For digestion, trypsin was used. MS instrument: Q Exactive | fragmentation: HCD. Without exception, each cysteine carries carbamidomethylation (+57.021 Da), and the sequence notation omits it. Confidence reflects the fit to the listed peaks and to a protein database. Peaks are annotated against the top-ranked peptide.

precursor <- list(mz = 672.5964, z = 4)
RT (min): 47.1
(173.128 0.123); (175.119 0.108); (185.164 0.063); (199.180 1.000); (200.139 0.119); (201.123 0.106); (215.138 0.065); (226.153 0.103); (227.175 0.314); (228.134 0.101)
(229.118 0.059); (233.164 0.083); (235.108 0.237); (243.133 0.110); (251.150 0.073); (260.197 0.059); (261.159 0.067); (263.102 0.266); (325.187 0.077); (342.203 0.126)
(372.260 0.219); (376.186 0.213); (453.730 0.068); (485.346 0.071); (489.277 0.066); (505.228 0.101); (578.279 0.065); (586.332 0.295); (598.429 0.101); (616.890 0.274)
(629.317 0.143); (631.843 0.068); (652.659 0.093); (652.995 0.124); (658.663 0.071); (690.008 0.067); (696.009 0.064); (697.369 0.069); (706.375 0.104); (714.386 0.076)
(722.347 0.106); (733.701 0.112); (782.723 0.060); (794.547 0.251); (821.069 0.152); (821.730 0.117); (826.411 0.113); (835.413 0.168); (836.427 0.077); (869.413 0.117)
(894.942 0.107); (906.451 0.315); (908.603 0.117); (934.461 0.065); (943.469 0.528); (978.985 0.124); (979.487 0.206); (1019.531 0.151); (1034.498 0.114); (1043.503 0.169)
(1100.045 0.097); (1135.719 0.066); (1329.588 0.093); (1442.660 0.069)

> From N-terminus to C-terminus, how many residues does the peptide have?
24 amino acid residues.

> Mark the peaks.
{"578.279": "y5", "706.375": "y6 +K", "835.413": "y7 +E", "906.451": "y8 +A", "453.730": "y8++", "1019.531": "y9 +L", "826.411": "y15++", "894.942": "y16++ +H", "943.469": "y17++ +P", "629.317": "y17+++", "978.985": "y18++ +A", "652.995": "y18+++", "1043.503": "y19++ +E", "696.009": "y19+++", "1100.045": "y20++ +L", "733.701": "y20+++", "782.723": "y21+++ +F", "821.069": "y22+++ +D", "227.175": "b2 +LL", "342.203": "b3 +D", "489.277": "b4 +F", "934.461": "y17-H2O++", "1034.498": "y19-H2O++", "199.180": "a2", "201.123": "int. LD-CO", "215.138": "int. LE-CO", "229.118": "int. LD", "233.164": "int. FL-CO", "235.108": "int. DF-CO", "243.133": "int. LE", "261.159": "int. FL", "263.102": "int. DF", "376.186": "int. LDF", "505.228": "int. DFLE", "979.487": "y18++ 13C"}

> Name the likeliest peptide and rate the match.
LLDFLEAPHAMTSELLAEKEQSSK
Est. probability: 99%
Other possibilities: none found

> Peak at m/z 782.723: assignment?
The signal at m/z 782.723 corresponds to y21+++, namely the last 21 residues (FLEAPHAMTSELLAEKEQSSK), charge 3+.

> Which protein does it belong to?
DNA ligase 1-like (LOC104223389, A0A1U7W3E8, Nicotiana sylvestris), residues 349 to 372; number of other genes with the same peptide: 1.

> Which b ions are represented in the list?
b2, b3 and b4.